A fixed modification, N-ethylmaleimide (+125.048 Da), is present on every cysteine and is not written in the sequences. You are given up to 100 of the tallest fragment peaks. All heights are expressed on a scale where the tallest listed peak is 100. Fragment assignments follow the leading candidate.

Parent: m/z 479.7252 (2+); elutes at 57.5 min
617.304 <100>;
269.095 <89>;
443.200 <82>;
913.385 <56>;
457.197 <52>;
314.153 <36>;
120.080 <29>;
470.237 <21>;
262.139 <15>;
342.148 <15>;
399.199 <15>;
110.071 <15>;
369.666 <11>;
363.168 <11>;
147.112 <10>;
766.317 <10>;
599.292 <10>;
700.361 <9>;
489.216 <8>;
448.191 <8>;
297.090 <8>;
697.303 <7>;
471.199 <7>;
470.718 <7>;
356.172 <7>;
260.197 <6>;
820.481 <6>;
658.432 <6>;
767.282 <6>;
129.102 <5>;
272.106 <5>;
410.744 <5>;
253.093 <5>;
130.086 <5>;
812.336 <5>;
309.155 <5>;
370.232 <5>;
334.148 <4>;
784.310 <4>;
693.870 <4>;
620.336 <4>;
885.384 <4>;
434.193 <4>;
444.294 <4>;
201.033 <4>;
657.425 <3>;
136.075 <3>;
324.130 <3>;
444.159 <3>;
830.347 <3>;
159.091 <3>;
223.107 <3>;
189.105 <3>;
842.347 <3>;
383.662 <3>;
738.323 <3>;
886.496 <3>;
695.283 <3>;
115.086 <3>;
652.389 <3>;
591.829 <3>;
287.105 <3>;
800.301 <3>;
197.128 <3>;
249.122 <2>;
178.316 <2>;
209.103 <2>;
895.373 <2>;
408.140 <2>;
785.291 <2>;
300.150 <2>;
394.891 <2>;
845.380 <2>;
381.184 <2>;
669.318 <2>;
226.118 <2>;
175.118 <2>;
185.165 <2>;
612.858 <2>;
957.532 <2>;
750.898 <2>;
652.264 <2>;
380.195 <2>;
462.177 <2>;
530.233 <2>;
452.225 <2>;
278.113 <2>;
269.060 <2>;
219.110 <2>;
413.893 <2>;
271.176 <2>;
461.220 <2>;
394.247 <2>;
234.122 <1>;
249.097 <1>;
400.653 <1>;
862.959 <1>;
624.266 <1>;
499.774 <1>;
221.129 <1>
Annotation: 110.071 (imm H) | 120.080 (imm F) | 129.102 (y1-H2O) | 130.086 (y1-NH3) | 147.112 (y1) | 262.139 (y2) | 300.150 (y5-H2O^2) | 309.155 (y5^2) | 314.153 (a2) | 324.130 (internal-AHD) | 342.148 (b2) | 356.172 (internal-FAH) | 381.184 (y3-H2O) | 399.199 (y3) | 452.225 (y4-H2O) | 461.220 (a3) | 470.237 (y4) | 470.718 (parent-H2O^2) | 471.199 (internal-FAHD) | 489.216 (b3) | 599.292 (y5-H2O) | 617.304 (y5) | 812.336 (b6)
Candidate peptides:
1) CIFAHDK - firm
Mods: only the fixed ones
Elemental formula: C43H63N11O12S
Precursor error: -2.1 ppm
Explained intensity: 38%
Backbone bonds with an ion: 5 of 6
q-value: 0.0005
Residues whose order the peaks leave open: C1-I2

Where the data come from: Organisms in this study: Yarrowia lipolytica and Rhodotorula toruloides. The sample: strain: IFO0880; material: cells; method: label-free data-dependent acquisition, Orbitrap Fusion Lumos. The protease here was trypsin. Fragmentation technique: HCD.